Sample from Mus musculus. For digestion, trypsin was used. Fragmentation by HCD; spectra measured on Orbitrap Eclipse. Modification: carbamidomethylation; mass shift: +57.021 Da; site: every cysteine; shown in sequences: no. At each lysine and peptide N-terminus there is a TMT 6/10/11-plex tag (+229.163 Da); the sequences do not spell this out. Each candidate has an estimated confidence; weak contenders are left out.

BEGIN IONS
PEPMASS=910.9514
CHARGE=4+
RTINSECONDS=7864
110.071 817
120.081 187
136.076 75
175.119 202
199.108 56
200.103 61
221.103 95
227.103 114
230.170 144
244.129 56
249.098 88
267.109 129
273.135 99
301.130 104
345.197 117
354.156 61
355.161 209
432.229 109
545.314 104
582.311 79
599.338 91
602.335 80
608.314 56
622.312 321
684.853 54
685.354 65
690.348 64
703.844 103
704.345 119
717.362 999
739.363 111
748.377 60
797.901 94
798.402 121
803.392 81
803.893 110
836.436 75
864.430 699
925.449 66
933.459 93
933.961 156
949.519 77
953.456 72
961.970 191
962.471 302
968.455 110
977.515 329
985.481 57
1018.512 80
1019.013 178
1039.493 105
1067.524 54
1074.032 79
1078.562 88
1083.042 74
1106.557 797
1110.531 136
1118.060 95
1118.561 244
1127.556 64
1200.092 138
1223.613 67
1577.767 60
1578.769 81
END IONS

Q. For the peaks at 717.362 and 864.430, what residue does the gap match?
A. Spacing 147.068 -> phenylalanine (F), residue mass 147.068.

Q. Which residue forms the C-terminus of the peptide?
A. R (arginine).

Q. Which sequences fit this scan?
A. DSLGDFIEHYAQLGPSSPEQLAAGAEEGGGPRR, almost certain, 99%

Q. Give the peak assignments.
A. 717.362 b5+, 110.071 imm(H), 1106.557 b8+, 864.430 b6+, 977.515 b7+, 622.312 b9++, 962.471 y20++ 13C, 1118.561 y23++ 13C, 355.161 internal PEQ, 175.119 y1+, 961.970 y20++, 120.081 imm(F), 1019.013 y21++ 13C, 933.961 y19++ 13C, 230.170 tag ion, 1110.531 y12-NH3+, 267.109 internal EH, 798.402 y16++ 13C, 704.345 b10++ 13C, 345.197 b1+, 227.103 internal PE, 739.363 b11++, 803.893 b12++ 13C, 968.455 y10-NH3+, 432.229 b2+, 1039.493 y11-NH3+, 545.314 b3+, 301.130 internal HY, 703.844 b10++, 273.135 internal HY-CO, 1118.060 y23++, 797.901 y16++, 933.459 y19++, 599.338 y6+, 1078.562 a8+, 249.098 internal EH-H2O, 803.392 b12++, 1578.769 y16-NH3+ 13C, 1018.512 y21++, 602.335 b4+, 582.311 y6-NH3+, 1074.032 y22-NH3++, 949.519 a7+, 136.076 imm(Y), 836.436 a6+, 953.456 y20-NH3++, 1223.613 y13-NH3+, 685.354 y14++ 13C, 1127.556 y12+, 200.103 internal AQ, 1577.767 y16-NH3+, 985.481 y10+, 199.108 internal PE-CO, 684.853 y14++

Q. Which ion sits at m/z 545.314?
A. Peak m/z 545.314 -> b3+: the first 3 residues (DSL), charge 1+.

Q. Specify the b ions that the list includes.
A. b1, b2, b3, b4, b5, b6, b7, b8, b9, b10, b11 and b12.

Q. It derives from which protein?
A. Transcriptional regulator protein Pur-beta (Purb, O35295), residues 97 to 129.

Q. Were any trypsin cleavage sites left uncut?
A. 1 left uncut: after R32.